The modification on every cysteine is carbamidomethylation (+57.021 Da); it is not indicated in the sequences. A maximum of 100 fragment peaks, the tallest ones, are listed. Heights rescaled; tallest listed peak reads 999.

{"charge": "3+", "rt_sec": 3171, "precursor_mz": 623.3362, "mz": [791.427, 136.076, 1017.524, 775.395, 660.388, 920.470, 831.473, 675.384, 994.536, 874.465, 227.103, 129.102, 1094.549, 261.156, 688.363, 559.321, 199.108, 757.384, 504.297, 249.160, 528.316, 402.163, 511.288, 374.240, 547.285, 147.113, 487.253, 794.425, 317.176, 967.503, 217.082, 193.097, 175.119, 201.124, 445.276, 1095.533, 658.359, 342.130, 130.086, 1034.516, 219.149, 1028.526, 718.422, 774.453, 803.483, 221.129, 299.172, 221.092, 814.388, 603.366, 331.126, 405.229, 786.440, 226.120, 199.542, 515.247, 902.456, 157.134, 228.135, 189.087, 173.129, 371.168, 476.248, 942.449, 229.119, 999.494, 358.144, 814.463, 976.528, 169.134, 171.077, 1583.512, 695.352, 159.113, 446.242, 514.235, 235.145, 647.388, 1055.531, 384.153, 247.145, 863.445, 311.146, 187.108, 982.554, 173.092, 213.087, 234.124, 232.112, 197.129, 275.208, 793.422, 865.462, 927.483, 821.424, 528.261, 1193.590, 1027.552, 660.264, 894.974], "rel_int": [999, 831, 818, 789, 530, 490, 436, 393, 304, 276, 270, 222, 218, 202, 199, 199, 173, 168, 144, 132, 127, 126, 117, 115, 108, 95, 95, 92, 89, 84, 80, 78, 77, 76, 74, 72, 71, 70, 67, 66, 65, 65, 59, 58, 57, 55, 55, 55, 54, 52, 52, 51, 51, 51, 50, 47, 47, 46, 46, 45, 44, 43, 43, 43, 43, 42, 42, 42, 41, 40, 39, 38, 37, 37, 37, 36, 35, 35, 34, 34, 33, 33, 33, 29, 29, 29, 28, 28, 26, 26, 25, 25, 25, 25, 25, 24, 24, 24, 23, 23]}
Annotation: 129.102 [y1-H2O]; 130.086 [y1-NH3]; 136.076 [immonium Y]; 147.113 [y1]; 261.156 [y2]; 299.172 [internal AIN]; 331.126 [internal SEN]; 374.240 [y3]; 402.163 [internal SENA]; 445.276 [y4]; 446.242 [internal AINF]; 511.288 [b5-NH3]; 528.316 [b5]; 559.321 [y5]; 647.388 [a6]; 658.359 [b6-NH3]; 675.384 [b6]; 688.363 [y6]; 757.384 [y7-H2O]; 774.453 [b7]; 775.395 [y7]; 803.483 [a8]; 831.473 [b8]; 874.465 [y8]; 976.528 [b9-H2O]; 994.536 [b9]; 1094.549 [y10]
First choice: KTAINFVGYVSENALNK
Match probability: 99%
Modified residues: none; Intensity explained: 45%; Cleavages seen: 12 of 16; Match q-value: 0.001; Neutral mass: 1866.987 Da

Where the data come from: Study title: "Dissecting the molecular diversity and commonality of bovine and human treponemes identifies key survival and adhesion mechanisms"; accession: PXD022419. Conditions of this sample: organism: Treponema phagedenis; material: cell pellet. Proteolysis was carried out with trypsin. The spectra were recorded on Q Exactive.